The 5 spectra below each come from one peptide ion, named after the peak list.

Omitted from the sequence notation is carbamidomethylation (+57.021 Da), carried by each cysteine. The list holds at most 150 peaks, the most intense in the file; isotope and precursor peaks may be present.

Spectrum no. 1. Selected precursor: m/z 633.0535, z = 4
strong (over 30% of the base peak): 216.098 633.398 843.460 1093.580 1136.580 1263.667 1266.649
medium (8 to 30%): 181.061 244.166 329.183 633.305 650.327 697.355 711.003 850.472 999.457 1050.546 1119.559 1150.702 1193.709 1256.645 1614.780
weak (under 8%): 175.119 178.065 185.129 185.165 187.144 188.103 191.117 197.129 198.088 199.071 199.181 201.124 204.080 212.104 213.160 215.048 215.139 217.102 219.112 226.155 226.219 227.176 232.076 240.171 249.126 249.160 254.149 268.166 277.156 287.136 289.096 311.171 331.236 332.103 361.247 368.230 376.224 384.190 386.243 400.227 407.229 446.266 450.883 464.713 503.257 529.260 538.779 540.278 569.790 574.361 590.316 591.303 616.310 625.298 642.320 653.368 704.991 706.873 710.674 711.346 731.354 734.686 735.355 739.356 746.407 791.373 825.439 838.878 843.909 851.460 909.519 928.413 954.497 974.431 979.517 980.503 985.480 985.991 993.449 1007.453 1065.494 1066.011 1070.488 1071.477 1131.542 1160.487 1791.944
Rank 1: SQLACGNLAHGFAACQPGDKDALK
Probability correct: 99%
Other contenders: none close
Modified residues: only the fixed ones; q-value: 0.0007; Protein: Phosphogluconate dehydratase (edd, A0ABD0BR10)
Ion assignments: a2 (188.10), b2-H2O (198.09), b2-NH3 (199.07), b2 (216.10), b2 iso1 (217.10), int. ACG (289.10), b3-H2O (311.17), b3 (329.18), y3 (331.24), int. CGN (332.10), b4 (400.23), y4 (446.27), y5 (574.36), y20^3 (710.67), y20^3 iso1 (711.00), y14^2 (739.36), y7 (746.41), y8-H2O (825.44), y8 (843.46), y9-NH3 (954.50), y19^2 (985.48), y20^2 (1065.49), y10 (1131.54), y15 (1614.78)

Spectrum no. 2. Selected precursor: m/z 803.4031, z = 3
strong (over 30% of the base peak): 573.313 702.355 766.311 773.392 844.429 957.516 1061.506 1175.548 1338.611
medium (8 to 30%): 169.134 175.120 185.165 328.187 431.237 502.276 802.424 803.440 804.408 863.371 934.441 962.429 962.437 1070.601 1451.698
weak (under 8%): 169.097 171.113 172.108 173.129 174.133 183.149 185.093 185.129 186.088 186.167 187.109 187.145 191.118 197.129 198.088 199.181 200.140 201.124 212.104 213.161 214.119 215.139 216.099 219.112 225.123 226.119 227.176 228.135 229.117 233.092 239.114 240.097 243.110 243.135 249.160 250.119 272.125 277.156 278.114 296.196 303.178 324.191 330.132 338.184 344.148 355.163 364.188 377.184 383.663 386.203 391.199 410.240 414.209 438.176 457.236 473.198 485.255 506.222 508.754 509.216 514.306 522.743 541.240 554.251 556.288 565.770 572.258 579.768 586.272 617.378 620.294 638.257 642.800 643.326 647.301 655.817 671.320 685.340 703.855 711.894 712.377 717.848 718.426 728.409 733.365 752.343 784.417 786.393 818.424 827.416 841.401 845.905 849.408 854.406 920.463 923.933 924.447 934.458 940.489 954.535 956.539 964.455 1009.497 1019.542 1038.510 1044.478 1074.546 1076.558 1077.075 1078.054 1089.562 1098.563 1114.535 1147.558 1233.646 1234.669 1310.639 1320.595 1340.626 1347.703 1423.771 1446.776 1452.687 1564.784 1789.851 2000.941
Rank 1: NADHAEQPVVNYLLAAEAAQQR
Probability correct: 99%
Other contenders: none close
Modified residues: none; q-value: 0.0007
Ion assignments: int. PV-CO (169.13), y1 (175.12), int. LA (185.13), b2 (186.09), int. PV (197.13), int. LL-CO (199.18), int. VN (214.12), int. QP (226.12), int. LL (227.18), int. YL-CO (249.16), int. NY-CO (250.12), int. AAE (272.13), int. YL (277.16), int. NY (278.11), int. PVV (296.20), y2 (303.18), int. EQP (355.16), int. VNY (377.18), b7^2 (383.66), int. NYL (391.20), int. PVVN (410.24), y3-NH3 (414.21), y3 (431.24), b4 (438.18), y4-NH3 (485.26), y4 (502.28), b5 (509.22), b10-NH3^2 (522.74), y5-NH3 (556.29), y5 (573.31), b11-NH3^2 (579.77), b6 (638.26), y6 (702.36), b7 (766.31), y7 (773.39), y8 (844.43), b8 (863.37), a9 (934.44), y9-NH3 (940.49), y9 (957.52), b9 (962.43), b10-NH3 (1044.48), b10 (1061.51), y10 (1070.60), a11 (1147.56), b11 (1175.55), b12-H2O (1320.60), b12 (1338.61), y12 (1347.70), y13 (1446.78), b13 (1451.70), b14 (1564.78)

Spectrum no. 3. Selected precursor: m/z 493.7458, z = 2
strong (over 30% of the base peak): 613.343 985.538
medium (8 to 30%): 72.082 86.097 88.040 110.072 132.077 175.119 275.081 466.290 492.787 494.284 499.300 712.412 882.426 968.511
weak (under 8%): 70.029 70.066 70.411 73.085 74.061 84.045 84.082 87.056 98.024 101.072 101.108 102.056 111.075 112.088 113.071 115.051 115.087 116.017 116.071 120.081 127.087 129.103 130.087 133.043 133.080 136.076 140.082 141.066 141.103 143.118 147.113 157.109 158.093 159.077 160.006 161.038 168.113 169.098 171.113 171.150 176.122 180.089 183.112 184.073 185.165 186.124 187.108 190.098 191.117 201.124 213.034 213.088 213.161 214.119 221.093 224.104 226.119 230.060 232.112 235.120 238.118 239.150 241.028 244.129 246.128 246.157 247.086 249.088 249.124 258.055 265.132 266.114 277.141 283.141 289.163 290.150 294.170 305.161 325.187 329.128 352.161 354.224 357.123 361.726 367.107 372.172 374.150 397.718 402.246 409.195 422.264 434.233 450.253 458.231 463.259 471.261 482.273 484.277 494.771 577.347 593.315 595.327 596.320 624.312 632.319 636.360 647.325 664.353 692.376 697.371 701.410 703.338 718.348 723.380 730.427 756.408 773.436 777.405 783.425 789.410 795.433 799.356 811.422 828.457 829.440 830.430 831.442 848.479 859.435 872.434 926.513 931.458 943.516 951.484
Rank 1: NCVNPQVR
Probability correct: 99%
Other contenders: none close
Modified residues: only the fixed ones; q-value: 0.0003; Protein: Glyoxylate/hydroxypyruvate reductase B (ghrB, A0A7H8UBI4)
Ion assignments: immonium P (70.07), immonium V (72.08), immonium V iso1 (73.09), immonium Q-NH3 (84.05), a1 (87.06), immonium Q (101.07), immonium R-NH3 (112.09), immonium C(cam) (133.04), y1-H2O (157.11), y1-NH3 (158.09), y1 (175.12), y1 iso1 (176.12), a2 (247.09), b2-NH3 (258.06), b2 (275.08), int. PQV (325.19), b3-NH3 (357.12), b3 (374.15), y3 (402.25), y4-NH3 (482.27), y4 (499.30), y5-NH3 (596.32), y5 (613.34), y6 (712.41)

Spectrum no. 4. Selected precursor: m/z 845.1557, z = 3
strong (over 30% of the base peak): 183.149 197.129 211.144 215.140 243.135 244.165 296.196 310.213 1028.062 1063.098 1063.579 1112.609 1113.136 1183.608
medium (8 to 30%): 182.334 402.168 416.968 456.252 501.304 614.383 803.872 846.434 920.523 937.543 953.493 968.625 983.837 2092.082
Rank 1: LPVVATLNELSEDALIQILKEPK
Probability correct: 90%
Other contenders: none close
Modified residues: none; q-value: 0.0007; Protein: ATP-dependent Clp protease ATP-binding subunit ClpX (clpX, A0A7H8UL20)
Ion assignments: a2 (183.15), int. PV (197.13), b2 (211.14), int. TL (215.14), int. EL (243.14), y2 (244.17), int. PVV (296.20), b3 (310.21), y4 (501.30), y5 (614.38), y16^2 (920.52), b9 (937.54), y8 (968.63), y19^2 (1063.10), y20^2 (1112.61)

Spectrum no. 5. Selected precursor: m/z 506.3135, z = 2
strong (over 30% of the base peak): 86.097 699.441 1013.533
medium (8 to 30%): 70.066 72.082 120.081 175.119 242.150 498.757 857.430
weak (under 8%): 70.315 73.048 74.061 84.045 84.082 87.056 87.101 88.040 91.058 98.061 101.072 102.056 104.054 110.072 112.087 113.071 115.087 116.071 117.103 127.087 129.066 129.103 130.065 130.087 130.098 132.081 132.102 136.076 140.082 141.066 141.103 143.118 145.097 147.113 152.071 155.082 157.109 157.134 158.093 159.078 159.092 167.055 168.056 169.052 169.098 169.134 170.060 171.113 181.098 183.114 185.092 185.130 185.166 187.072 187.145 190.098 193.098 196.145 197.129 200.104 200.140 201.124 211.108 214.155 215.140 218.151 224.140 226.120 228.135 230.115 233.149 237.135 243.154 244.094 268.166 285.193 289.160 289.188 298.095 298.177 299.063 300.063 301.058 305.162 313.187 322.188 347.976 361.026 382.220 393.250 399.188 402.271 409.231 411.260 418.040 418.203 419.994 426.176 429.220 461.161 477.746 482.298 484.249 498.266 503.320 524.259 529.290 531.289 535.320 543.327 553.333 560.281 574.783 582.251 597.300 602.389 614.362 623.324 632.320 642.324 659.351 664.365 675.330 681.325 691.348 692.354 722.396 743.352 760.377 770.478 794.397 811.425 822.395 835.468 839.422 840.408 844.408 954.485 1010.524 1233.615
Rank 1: AGLAPVTLAAK
Probability correct: 99%
Other contenders: none close
Modified residues: none; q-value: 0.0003; Protein: Histidine ammonia-lyase (hutH, A0A7H8UJL0)
Ion assignments: immonium P (70.07), immonium V (72.08), immonium T (74.06), immonium K-NH3 (84.08), immonium L/I (86.10), immonium L/I iso1 (87.10), a2 (101.07), b2 (129.07), y1-H2O (129.10), y1-NH3 (130.09), y1 (147.11), y2-H2O (200.14), y2-NH3 (201.12), a3 (214.16), y2 (218.15), b3-H2O (224.14), b3 (242.15), b3 iso1 (243.15), int. APV (268.17), a4 (285.19), y3 (289.19), int. PVT (298.18), b4 (313.19), y4 (402.27), int. PVTL (411.26), int. PVTLA (482.30), y5 (503.32), int. PVTLAA (553.33), y6 (602.39), y7 (699.44), y8 (770.48)

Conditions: Source species: Enterobacter cloacae. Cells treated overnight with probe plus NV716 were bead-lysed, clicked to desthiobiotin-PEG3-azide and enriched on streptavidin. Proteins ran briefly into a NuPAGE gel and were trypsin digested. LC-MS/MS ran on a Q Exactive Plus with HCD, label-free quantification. Digestion was done with trypsin. Note that the instrument was Q Exactive Plus. Fragment m/z values are singly charged equivalents where a charge could be assigned, and as recorded otherwise.